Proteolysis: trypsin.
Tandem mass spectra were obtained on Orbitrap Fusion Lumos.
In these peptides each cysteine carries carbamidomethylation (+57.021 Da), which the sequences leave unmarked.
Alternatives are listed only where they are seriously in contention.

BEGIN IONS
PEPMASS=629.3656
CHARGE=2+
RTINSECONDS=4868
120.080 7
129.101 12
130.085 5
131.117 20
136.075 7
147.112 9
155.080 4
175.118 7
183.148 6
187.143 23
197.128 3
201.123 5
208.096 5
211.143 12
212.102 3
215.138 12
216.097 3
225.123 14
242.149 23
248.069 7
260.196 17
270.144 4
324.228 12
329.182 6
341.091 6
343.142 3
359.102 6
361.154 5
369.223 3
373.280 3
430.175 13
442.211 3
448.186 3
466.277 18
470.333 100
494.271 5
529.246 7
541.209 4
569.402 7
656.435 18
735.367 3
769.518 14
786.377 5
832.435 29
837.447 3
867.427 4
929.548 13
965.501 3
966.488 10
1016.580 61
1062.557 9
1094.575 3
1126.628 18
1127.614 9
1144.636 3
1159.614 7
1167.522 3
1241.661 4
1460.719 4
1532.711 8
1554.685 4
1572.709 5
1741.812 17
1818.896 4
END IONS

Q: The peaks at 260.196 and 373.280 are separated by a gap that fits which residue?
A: The step is 113.084; leucine or isoleucine (L/I) has residue mass 113.084 and matches it.

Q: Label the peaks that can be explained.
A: 129.101: y1-H2O | 130.085: y1-NH3 | 147.112: y1 | 183.148: int(PL-CO) | 197.128: int(VP) | 201.123: int(LS) | 211.143: int(PL) | 216.097: int(QS) | 225.123: b2-NH3 | 242.149: b2 | 248.069: int(SC) | 260.196: y2 | 324.228: int(PLL) | 329.182: b3 | 343.142: int(SCL-H2O) | 361.154: int(SCL) | 373.280: y3 | 448.186: int(SCLS) | 470.333: y4 | 569.402: y5 | 656.435: y6 | 769.518: y7 | 929.548: y8 | 1016.580: y9 | 1126.628: y10-H2O | 1127.614: y10-NH3 | 1144.636: y10

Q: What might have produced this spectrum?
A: IQSCLSVPLLK (0.99)

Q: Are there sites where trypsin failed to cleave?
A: There are none.

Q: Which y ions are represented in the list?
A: y1, y2, y3, y4, y5, y6, y7, y8, y9 and y10.

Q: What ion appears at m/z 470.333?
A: The ion observed at m/z 470.333 is y4. It represents the last 4 residues (PLLK), charge 1+.

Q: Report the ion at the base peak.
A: The peak at m/z 470.333 is y4: the last 4 residues (PLLK), charge 1+.